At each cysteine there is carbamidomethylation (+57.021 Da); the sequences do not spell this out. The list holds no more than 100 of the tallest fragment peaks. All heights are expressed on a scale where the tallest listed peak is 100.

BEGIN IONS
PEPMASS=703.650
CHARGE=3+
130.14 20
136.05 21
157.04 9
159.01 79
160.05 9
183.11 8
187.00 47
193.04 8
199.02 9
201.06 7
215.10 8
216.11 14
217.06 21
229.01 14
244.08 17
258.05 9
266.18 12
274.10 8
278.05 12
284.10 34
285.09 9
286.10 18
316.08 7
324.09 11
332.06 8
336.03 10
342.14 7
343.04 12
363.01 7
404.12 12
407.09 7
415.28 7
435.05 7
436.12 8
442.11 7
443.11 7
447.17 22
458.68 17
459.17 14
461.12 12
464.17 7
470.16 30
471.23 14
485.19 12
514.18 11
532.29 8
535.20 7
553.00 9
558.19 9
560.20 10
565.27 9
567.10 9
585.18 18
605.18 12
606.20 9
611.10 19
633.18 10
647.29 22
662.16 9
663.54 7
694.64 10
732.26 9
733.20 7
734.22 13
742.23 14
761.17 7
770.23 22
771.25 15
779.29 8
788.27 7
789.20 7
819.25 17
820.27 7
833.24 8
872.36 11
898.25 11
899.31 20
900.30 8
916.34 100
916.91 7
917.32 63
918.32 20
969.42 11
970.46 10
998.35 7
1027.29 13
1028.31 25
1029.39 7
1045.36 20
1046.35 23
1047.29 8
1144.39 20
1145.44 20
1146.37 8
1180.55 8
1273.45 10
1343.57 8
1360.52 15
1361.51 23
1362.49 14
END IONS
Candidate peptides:
1. DAVGYGWSEVEPSFDWHK (prob. 0.99)
Cleavages seen: 13 of 17 | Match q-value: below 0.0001
Peak labels:
ion	m/z
Imm-Y	136.05
Imm-W	159.01
b2	187.00
a3	258.05
y2	284.10
b3	286.10
b4	343.04
y7++	458.68
y3	470.16
y4	585.18
y5	732.26
y6	819.25
y7-NH3	899.31
y7-NH3 isotope	900.30
y7	916.34
y8	1045.36
b10-H2O	1046.35
b10-H2O isotope	1047.29
y9	1144.39
y10	1273.45
y11-NH3	1343.57
y11	1360.52

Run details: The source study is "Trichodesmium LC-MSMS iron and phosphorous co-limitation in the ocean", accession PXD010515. The biological source of the sample is Trichodesmium erythraeum IMS101. Experimental condition: strain: IMS101. The proteins were cleaved with trypsin. Measured on Orbitrap Fusion. Fragments were measured at unit resolution, so match them within 0.5 m/z.